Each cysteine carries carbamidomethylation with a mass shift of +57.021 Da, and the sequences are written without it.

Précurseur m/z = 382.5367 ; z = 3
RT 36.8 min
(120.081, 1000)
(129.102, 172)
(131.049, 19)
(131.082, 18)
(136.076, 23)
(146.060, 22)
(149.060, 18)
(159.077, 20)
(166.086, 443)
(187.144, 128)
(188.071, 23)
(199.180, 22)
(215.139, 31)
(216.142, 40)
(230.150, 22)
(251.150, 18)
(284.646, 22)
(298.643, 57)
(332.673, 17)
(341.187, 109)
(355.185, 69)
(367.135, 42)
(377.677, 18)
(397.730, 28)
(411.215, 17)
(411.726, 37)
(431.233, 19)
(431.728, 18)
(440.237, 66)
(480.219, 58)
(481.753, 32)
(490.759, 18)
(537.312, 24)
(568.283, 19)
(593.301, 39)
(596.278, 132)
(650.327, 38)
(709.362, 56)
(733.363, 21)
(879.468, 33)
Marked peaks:
ion	m/z
y1	166.086
b2	230.150
b5	596.278
b5 2+	298.643
b6	709.362
b6 2+	355.185
b7 2+	411.726
b8	879.468
b8 2+	440.237
b9 2+	490.759
b8-H2O 2+	431.233
b8-NH3 2+	431.728
b9-H2O 2+	481.753
a5	568.283
internal-GT-CO	131.082
internal-GT	159.077
internal-HL	251.150
internal-DNH	367.135
internal-DNHL	480.219
immonium F	120.081
Match: TKDNHLLGTF
Estimated probability: 0.99
Elemental formula: C51H80N14O16; Precursor mass error: +0.5 ppm; Bonds covered: 6 of 9; Species: Homo sapiens; Precursor neutral mass: 1144.588 Da; Order taken from the database: T1-K2, D3-H5

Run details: Source organism: Homo sapiens. Experimental condition: strain: HEK 293T; extract: chymotrypsin digest. Protease: chymotrypsin. Mass spectrometer: Q Exactive. Fragmentation method: HCD.